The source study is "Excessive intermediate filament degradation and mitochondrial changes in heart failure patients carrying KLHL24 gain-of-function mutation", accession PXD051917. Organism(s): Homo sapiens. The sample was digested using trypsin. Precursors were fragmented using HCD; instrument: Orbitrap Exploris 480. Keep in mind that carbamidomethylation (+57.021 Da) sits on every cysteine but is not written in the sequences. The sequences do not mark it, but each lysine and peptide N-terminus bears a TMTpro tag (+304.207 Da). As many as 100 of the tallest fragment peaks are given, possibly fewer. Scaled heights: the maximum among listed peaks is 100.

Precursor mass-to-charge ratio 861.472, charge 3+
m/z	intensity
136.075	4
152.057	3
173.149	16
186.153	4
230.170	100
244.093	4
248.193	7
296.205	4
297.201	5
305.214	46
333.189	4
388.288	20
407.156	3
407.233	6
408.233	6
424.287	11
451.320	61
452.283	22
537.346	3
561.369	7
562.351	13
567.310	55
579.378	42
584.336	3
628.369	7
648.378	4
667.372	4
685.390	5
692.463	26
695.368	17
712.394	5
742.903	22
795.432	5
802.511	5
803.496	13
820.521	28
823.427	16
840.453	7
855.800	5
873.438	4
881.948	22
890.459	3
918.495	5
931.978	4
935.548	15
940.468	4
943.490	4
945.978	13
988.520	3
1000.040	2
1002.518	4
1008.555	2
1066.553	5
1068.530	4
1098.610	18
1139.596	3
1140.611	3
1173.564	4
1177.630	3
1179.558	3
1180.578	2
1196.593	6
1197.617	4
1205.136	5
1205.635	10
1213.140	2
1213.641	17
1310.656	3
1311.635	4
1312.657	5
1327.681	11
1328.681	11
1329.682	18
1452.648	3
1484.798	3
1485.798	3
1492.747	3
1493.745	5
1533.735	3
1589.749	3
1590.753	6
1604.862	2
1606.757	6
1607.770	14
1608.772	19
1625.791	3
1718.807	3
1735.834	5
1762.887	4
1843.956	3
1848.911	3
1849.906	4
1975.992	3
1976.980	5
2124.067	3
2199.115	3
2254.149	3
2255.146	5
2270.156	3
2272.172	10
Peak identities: 451.320 (y1), 579.378 (y2), 692.463 (y3), 820.521 (y4), 935.548 (y5), 1098.610 (y6), 1213.641 (y7), 1327.681 (y8), 1008.555 (y11^2+), 452.283 (b1), 567.310 (b2), 695.368 (b3), 823.427 (b4), 628.369 (b5^2+), 685.390 (b6^2+), 1484.798 (b7), 742.903 (b7^2+), 1762.887 (b9), 881.948 (b9^2+), 945.978 (b10^2+), 1002.518 (b11^2+), 1066.553 (b12^2+), 561.369 (y2-H2O), 562.351 (y2-NH3), 802.511 (y4-H2O), 803.496 (y4-NH3), 1310.656 (y8-NH3), 1000.040 (y11-NH3^2+), 873.438 (b9-NH3^2+), 424.287 (a1), 667.372 (a3), 795.432 (a4), 855.800 (parent-NH3^3+), 244.093 (internal DQ), 407.156 (internal YDQ), 136.075 (imm. Y), 305.214 (whole tag), 1328.681 (y8 M+1), 1329.682 (y8 M+2), 1485.798 (b7 M+1)
Peptide call: FDQQKNDYDQLQK
Probability: 99%
Other possibilities: none
PTMs: only the fixed ones | Elemental formula: C96[13C]21H183N23[15N]6O35 | Theoretical neutral mass: 2581.3958 Da | Share of listed intensity explained: 59% | Bond coverage: 12 of 12 | Taxon: Homo sapiens | Measured neutral mass: 2581.394 Da | Order taken from the database: none